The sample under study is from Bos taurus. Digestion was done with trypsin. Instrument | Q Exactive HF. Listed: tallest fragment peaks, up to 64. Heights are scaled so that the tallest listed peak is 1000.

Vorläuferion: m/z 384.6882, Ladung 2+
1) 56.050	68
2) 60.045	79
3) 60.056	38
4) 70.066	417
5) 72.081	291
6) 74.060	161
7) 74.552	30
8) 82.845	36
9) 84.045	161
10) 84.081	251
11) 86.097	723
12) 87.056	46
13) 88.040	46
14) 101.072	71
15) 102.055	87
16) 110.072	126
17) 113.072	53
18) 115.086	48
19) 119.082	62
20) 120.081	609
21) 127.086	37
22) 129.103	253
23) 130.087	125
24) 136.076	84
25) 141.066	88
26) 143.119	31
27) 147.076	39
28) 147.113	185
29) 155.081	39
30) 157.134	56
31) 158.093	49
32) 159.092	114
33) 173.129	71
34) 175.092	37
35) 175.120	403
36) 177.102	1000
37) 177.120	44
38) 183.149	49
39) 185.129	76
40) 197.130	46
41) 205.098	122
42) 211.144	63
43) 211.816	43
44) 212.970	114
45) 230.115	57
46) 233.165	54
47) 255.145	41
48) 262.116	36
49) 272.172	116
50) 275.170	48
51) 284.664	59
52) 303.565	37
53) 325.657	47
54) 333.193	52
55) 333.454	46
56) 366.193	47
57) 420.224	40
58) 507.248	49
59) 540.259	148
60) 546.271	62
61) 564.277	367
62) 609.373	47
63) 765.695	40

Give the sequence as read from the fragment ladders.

For precursor m/z 384.6882 and charge 2+: neutral mass 767.362 Da.

Reading from the C-terminal end, the y series starts at water plus a proton (19.018):
y1 147.113: +128.095 = K
y2 333.193: +186.080 = W
y3 420.224: +87.031 = S
y4 507.248: +87.024 = S
y5 564.277: +57.029 = G
From the last y ion up to MH+: 204.09 = maybe F + G; order not shown

b ladder (N-terminus first), start = proton (1.007):
b2 205.098: +204.091 = maybe F + G; order not shown
b3 262.116: +57.018 = G

Reading, N- to C-terminus: <gap 204.091>GSSWK (unresolved stretches are given as masses).

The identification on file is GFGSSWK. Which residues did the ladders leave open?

The gap of 204.091 is GF, calculated 204.090.
The whole peptide comes to 767.360 Da, against 767.362 measured.

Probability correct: 0.99
Peak identities:
S immonium: 60.045
K-NH3 immonium: 84.081
F immonium: 120.081
y1-H2O: 129.103
y1-NH3: 130.087
y1: 147.113
W immonium: 159.092
a2: 177.102
b2: 205.098
b3: 262.116
y2: 333.193
y3: 420.224
y4: 507.248
y5-H2O: 546.271
y5: 564.277